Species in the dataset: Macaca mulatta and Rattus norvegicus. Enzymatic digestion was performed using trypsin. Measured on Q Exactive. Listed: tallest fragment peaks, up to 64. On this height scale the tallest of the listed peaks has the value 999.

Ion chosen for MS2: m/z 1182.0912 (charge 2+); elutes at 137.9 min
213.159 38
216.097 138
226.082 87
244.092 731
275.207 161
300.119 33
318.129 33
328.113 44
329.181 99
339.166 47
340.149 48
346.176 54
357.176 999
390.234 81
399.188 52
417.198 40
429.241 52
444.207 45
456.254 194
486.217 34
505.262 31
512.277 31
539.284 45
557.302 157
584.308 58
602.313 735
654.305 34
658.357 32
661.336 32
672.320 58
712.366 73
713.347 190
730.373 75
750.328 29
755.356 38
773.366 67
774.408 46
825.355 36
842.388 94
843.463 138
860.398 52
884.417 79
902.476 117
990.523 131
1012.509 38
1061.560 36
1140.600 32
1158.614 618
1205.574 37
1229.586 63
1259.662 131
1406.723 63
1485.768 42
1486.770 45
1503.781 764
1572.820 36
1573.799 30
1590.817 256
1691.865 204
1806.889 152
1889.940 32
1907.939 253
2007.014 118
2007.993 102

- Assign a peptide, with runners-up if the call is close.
  NEIVTDTSPFTPAFLQPDDKK
Certainty: 99%
Could also be: none

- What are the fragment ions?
  275.207	y2
390.234	y3
505.262	y4
602.313	y5
730.373	y6
843.463	y7
990.523	y8
1061.560	y9
1158.614	y10
1259.662	y11
1406.723	y12
1503.781	y13
1590.817	y14
1691.865	y15
1806.889	y16
1907.939	y17
2007.014	y18
244.092	b2
357.176	b3
672.320	b6
773.366	b7
860.398	b8
1205.574	b11
584.308	y5-H2O
712.366	y6-H2O
713.347	y6-NH3
1140.600	y10-H2O
1485.768	y13-H2O
1573.799	y14-NH3
1889.940	y17-H2O
226.082	b2-H2O
339.166	b3-H2O
340.149	b3-NH3
539.284	b5-H2O
654.305	b6-H2O
755.356	b7-H2O
842.388	b8-H2O
216.097	a2
329.181	a3
213.159	int IV
300.119	int TDT-H2O
318.129	int TDT
328.113	int PDD
346.176	int PFT
417.198	int VTDT
661.336	int PFTPAF
1486.770	y13-H2O+i